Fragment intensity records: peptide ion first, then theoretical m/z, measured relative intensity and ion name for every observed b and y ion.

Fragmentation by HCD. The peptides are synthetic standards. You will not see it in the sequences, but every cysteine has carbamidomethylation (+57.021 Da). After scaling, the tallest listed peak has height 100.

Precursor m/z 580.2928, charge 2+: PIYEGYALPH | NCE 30
156.077 15 y1+
211.144 45 b2+
253.130 100 y2+
366.214 8 y3+
374.207 8 b3+
437.251 5 y4+
503.250 9 b4+
657.336 13 y6+
786.378 9 y7+
794.372 9 b7+
949.441 39 y8+
1062.526 9 y9+

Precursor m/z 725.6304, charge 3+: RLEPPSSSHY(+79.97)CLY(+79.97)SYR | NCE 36
175.119 57 y1+
338.182 7 y2+
399.235 100 b3+
425.214 30 y3+
617.766 32 b10++
661.227 34 y8++
668.244 38 y4+
680.373 9 b6+
697.782 8 b11++
704.743 14 y9++
767.405 32 b7+
781.328 35 y5+
854.437 96 b8+
888.828 21 y13++
941.359 72 y6+
991.496 10 b9+
1184.388 61 y7+

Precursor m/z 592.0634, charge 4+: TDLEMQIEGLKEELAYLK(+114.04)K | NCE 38
147.113 14 y1+
217.082 66 b2+
330.166 34 b3+
333.203 7 y4++
389.251 100 y2+
459.209 48 b4+
502.335 70 y3+
590.249 18 b5+
618.353 17 y9++
665.398 71 y4+
674.895 7 y10++
703.406 19 y11++
718.308 15 b6+
736.435 44 y5+
767.927 19 y12++
824.469 16 y13++
831.392 5 b7+
849.519 12 y6+
888.499 4 y14++
954.019 6 y15++
978.562 11 y7+
1018.540 5 y16++
1107.604 18 y8+
1235.699 6 y9+
1387.677 3 b12+
1405.805 3 y11+
1516.720 3 b13+
1534.848 3 y12+

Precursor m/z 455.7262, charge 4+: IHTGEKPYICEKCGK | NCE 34
147.113 16 y1+
204.134 16 y2+
246.634 2 y4++
251.150 90 b2+
311.155 1 y5++
347.191 1 b9+++
352.198 12 b3+
364.165 49 y3+
382.208 2 b7++
385.516 54 y9+++
391.170 19 y6++
409.219 5 b4+
428.214 5 y10+++
447.712 26 y7++
463.740 6 b8++
490.236 6 y12+++
492.260 33 y4+
523.918 23 y13+++
529.244 37 y8++
538.262 13 b5+
558.597 2 b14+++
569.604 20 y14+++
577.770 100 y9++
621.302 26 y5+
641.818 13 y10++
666.357 5 b6+
706.339 3 y11++
734.850 13 y12++
781.333 82 y6+
785.374 7 y13++
894.417 39 y7+
926.473 2 b8+
1057.480 16 y8+
1154.533 19 y9+

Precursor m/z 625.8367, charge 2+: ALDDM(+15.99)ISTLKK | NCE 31
147.113 27 y1+
185.128 47 b2+
275.208 19 y2+
300.155 27 b3+
388.292 10 y3+
415.182 9 b4+
418.749 8 y7++
476.263 21 y8++
489.340 11 y4+
533.776 68 y9++
562.218 10 b5+
576.372 41 y5+
590.318 42 y10++
675.302 6 b6+
689.456 25 y6+
762.334 2 b7+
836.491 16 y7+
863.382 2 b8+
951.518 29 y8+
976.466 2 b9+
1066.545 100 y9+
1179.629 2 y10+

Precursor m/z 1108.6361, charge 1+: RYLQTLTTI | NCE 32
233.150 13 y2+
320.172 39 b2+
433.256 45 b3+
561.314 53 b4+
662.362 37 b5+
775.446 43 b6+
876.494 55 b7+
977.541 100 b8+

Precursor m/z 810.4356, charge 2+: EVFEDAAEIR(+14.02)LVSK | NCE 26
147.113 5 y1+
229.118 20 b2+
234.145 30 y2+
333.213 5 y3+
376.187 11 b3+
446.297 4 y4+
505.229 5 b4+
558.325 4 y10++
587.791 4 b10++
616.414 13 y5+
620.256 11 b5+
622.846 3 y11++
644.333 18 b11++
691.293 12 b6+
696.380 100 y12++
729.498 21 y6+
737.383 3 b13++
745.914 14 y13++
762.330 9 b7+
858.541 20 y7+
891.373 4 b8+
929.578 33 y8+
1000.615 32 y9+
1115.642 33 y10+
1244.684 18 y11+
1386.726 27 b12+
1391.753 15 y12+
1473.758 4 b13+

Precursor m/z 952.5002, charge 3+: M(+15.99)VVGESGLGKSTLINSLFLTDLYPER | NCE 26
175.119 23 y1+
247.111 49 b2+
304.162 5 y2+
346.180 59 b3+
401.214 100 y3+
403.201 5 b4+
532.244 8 b5+
564.278 64 y4+
619.276 8 b6+
638.334 8 b13++
676.297 5 b7+
677.362 36 y5+
694.876 5 b14++
751.898 8 b15++
789.381 8 b8+
792.389 44 y6+
795.414 26 b16++
851.956 5 b17++
893.436 87 y7+
925.490 13 b18++
941.501 13 y16++
974.498 5 b10+
1006.520 79 y8+
1032.556 5 b20++
1090.602 90 y19++
1146.611 26 b22++
1153.589 90 y9+
1228.143 5 b23++
1255.661 10 y23++
1266.673 21 y10+
1275.661 18 b13+
1276.669 18 b24++
1305.195 5 y24++
1353.705 18 y11+
1354.729 15 y25++
1388.745 10 b14+
1467.748 18 y12+

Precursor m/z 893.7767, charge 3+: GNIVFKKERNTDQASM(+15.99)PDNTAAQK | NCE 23
147.113 20 y1+
172.072 10 b2+
275.171 20 y2+
285.156 30 b3+
346.208 15 y3+
384.224 15 b4+
632.336 15 y6+
701.875 95 b12++
765.905 30 b13++
801.423 40 b14++
844.416 70 y8+
844.939 35 b15++
918.457 100 b16++
946.924 20 y17++
1010.971 45 y18++
1024.497 30 b18++
1075.019 25 y19++
1148.553 65 y20++
1167.561 25 b21++
1198.087 30 y21++
1203.079 30 b22++
1267.109 15 b23++
1277.579 20 y12+
1402.744 20 b12+

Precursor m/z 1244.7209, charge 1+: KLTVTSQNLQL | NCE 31
343.234 12 b3+
442.302 15 b4+
543.350 20 b5+
615.346 12 y5+
630.382 25 b6+
758.441 32 b7+
872.484 58 b8+
985.568 100 b9+
1113.626 47 b10+

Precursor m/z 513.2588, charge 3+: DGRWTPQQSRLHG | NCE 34
173.056 4 b2+
213.098 22 y2+
285.161 4 y5++
308.646 7 b5++
326.182 4 y3+
329.157 11 b3+
349.191 6 y6++
357.172 15 b6++
421.201 11 b7++
461.746 28 y8++
482.283 7 y4+
515.236 9 b4+
569.315 46 y5+
606.797 61 b10++
616.284 100 b5+
663.339 35 b11++
697.374 52 y6+
825.433 17 y7+
841.395 15 b7+
922.485 13 y8+

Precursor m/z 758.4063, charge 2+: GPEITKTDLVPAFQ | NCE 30
147.076 41 y1+
155.081 3 b2+
284.124 11 b3+
294.145 62 y2+
365.182 5 y3+
397.208 3 b4+
462.235 100 y4+
498.256 5 b5+
527.793 2 b10++
561.303 4 y5+
576.319 3 b11++
611.838 1 b12++
626.351 4 b6+
727.398 3 b7+
842.425 4 b8+
955.509 10 b9+
1018.557 2 y9+
1054.578 61 b10+
1119.604 2 y10+
1222.668 11 b12+
1369.736 5 b13+